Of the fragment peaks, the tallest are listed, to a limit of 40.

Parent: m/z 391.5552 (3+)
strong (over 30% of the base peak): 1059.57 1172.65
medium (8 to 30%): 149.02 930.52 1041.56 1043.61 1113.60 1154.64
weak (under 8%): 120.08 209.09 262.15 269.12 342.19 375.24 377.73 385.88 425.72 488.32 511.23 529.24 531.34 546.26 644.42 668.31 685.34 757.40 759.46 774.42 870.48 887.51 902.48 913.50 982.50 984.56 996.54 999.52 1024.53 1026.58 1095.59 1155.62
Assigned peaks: 269.12: b2-NH3, 375.24: y3, 385.88: precursor-NH3 3+, 488.32: y4, 511.23: b4-H2O, 529.24: b4, 644.42: y5, 668.31: b5-NH3, 685.34: b5, 870.48: y7-NH3, 887.51: y7, 1024.53: b8-NH3, 1026.58: y8-NH3, 1041.56: b8, 1043.61: y8, 1172.65: precursor
Candidates:
* ERQDRISRL - 99%
PTMs: none; Mass error: +1.4 ppm; Share of listed intensity explained: 47%; Backbone bonds with an ion: 6 of 8; Protein's organism: Homo sapiens; Order not shown by the fragments: Q3-D4, S7-R8

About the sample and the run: The sample derives from Homo sapiens. Experimental condition: material: primary tumor tissue (colon); clinical group: colorectal adenocarcinoma; extract: HLA class I peptides (W6/32 immunoprecipitation). No protease was added before measurement. The instrument used was Orbitrap Ascend.